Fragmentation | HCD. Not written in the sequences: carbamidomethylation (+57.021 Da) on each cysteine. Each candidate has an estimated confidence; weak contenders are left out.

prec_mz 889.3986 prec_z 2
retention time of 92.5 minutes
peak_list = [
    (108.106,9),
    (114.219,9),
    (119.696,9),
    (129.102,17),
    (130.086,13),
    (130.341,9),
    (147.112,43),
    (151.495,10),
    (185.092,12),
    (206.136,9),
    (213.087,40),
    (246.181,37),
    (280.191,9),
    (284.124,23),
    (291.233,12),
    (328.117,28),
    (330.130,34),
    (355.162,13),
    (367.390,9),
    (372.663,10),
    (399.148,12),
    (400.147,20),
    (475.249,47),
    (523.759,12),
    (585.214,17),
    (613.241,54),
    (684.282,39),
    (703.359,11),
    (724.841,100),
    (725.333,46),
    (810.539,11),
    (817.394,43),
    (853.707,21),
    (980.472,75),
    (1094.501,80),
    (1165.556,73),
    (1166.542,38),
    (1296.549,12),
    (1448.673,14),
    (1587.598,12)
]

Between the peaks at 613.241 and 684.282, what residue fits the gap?
The gap equals 71.041 and corresponds to alanine (A), which has a residue mass of 71.037.

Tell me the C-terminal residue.
The residue is lysine (K).

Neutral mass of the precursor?
M = (m/z − 1.00728) × 2 = 1776.783 Da.

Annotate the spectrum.
- 724.841: y13 2+
- 1094.501: y9
- 980.472: y8
- 1165.556: y10
- 613.241: b6
- 475.249: y4
- 817.394: y7
- 147.112: y1
- 213.087: DP internal
- 684.282: b7
- 246.181: y2
- 330.130: b3
- 284.124: PDA internal
- 129.102: y1-H2O
- 1448.673: y13
- 130.086: y1-NH3
- 355.162: PDAA internal
- 185.092: DP-CO internal
- 399.148: DPDA internal
- 703.359: y6

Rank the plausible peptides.
VDDPDAANYNDINDVK - 99%

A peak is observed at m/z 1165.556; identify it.
The ion y10 gives the peak at m/z 1165.556; it corresponds to the last 10 residues (ANYNDINDVK), charge 1+.

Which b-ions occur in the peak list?
b3, b6 and b7.

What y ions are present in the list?
y1, y2, y4, y6, y7, y8, y9, y10 and y13.